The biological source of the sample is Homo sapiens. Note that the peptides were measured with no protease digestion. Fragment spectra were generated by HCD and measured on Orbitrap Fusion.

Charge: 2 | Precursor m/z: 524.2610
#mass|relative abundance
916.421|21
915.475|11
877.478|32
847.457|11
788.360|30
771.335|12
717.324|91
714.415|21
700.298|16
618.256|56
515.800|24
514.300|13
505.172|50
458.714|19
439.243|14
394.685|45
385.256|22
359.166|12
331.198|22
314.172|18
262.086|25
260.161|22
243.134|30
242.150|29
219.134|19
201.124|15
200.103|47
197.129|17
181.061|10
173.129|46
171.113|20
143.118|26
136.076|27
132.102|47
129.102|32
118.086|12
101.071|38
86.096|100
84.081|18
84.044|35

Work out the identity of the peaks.
132.102  y1 +I
260.161  y2 +Q
331.198  y3 +A
262.086  b2 +NM[+15.9949]
505.172  b4 +NE
618.256  b5 +I
717.324  b6 +V
788.360  b7 +A
916.421  b8 +Q
242.150  y2-18
243.134  y2-17
314.172  y3-17
700.298  b6-17
771.335  b7-17
143.118  int. VA-28
171.113  int. VA
200.103  int. AQ
84.044  imm. E-18
86.096  imm. L/I
101.071  imm. Q

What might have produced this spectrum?
1. NM[+15.9949]NEIVAQI (prob. 99%)

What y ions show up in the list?
y1, y2 and y3.

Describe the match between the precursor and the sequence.
By calculation the m/z is 524.2606, which means an error of +0.8 ppm.